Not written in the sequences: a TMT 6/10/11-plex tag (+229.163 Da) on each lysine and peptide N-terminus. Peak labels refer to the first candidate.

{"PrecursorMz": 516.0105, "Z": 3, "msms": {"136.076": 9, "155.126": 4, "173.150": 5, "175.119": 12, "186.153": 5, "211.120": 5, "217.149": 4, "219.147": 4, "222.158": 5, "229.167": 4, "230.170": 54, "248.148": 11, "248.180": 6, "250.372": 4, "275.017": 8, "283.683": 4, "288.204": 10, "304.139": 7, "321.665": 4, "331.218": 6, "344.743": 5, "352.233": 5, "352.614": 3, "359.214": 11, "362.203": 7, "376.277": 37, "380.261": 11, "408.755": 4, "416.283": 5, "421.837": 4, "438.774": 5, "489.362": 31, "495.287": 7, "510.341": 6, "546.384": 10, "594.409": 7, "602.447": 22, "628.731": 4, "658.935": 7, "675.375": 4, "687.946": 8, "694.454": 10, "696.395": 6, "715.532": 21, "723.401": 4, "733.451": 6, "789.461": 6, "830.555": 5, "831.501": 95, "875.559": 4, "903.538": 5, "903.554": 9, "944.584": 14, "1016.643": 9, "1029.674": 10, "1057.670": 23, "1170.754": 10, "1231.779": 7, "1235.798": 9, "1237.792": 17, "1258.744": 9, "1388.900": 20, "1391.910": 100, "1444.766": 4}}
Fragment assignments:
376.28	y(1) +K
489.36	y(2) +I
602.45	y(3) +L
715.53	y(4) +L
830.56	y(5) +D
594.41	y(6)++ +K
359.21	b(1) +E
831.50	b(3) +KD
944.58	b(4) +L
1057.67	b(5) +L
1170.75	b(6) +I
331.22	a(1)
1029.67	a(5)
510.34	parent-NH3+++
230.17	tag ion
Interpretation: EKDLLIK
Confidence: low
Alternative assignments: EKDIIIK - low
Precursor neutral mass: 1545.010 Da

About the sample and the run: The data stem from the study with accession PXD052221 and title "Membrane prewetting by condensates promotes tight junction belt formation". Sample source (organism): Canis lupus familiaris. Sample details: strain: MDCK-II. Enzyme used for proteolysis: trypsin. Spectrometer: Orbitrap Fusion Lumos.